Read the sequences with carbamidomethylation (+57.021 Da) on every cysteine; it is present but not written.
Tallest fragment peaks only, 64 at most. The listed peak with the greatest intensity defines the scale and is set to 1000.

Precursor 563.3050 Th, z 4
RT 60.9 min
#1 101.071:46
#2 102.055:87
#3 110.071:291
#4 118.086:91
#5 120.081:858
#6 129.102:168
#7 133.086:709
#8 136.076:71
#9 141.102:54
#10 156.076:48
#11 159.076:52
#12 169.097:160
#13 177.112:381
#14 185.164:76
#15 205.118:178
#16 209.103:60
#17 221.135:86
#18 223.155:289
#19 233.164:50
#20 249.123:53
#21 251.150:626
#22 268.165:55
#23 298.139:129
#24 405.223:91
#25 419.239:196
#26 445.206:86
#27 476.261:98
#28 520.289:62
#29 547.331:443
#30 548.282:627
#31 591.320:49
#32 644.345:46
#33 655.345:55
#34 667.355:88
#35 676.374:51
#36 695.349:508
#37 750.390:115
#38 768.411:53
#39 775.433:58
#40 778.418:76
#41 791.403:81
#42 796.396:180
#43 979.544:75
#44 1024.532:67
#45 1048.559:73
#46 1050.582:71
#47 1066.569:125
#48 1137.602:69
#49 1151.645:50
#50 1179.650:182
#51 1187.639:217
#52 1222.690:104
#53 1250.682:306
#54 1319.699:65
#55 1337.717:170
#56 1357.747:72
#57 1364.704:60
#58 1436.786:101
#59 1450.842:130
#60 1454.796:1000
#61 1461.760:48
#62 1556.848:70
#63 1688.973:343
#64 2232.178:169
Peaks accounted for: 118.086 y1, 205.118 y2, 979.544 y9, 1050.582 y10, 1187.639 y11, 1357.747 y13, 1454.796 y14, 778.418 y15(2+), 667.355 y19(3+), 251.150 b2, 419.239 b4, 548.282 b5, 695.349 b6, 796.396 b7, 1436.786 y14-H2O, 1048.559 y20-NH3(2+), 223.155 a2, 520.289 a5, 141.102 PA-CO internal, 159.076 AS internal, 169.097 PA internal, 209.103 HA internal, 249.123 FT internal, 268.165 PAV internal, 298.139 PAE internal, 405.223 PAVH internal, 445.206 PAEF internal, 476.261 PAVHA internal, 102.055 imm E, 110.071 imm H, 120.081 imm F
ID: HLPAEFTPAVHASLDKFLASV
Est. probability: 0.99
Modified residues: none; Formula: C105H160N26O29; Monoisotopic mass: 2249.1845 Da; Error: +2.9 ppm; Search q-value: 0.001; Organism: Homo sapiens

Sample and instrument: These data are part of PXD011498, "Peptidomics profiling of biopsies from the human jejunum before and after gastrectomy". Biological source: Homo sapiens. The sample: material: jejunum biopsy tissue; extract: peptides, guanidine HCl homogenate, acetonitrile precipitation, HLB solid phase extraction, reduced and alkylated. Sample preparation did not include digestion with a protease. The measurements were made on Q Exactive.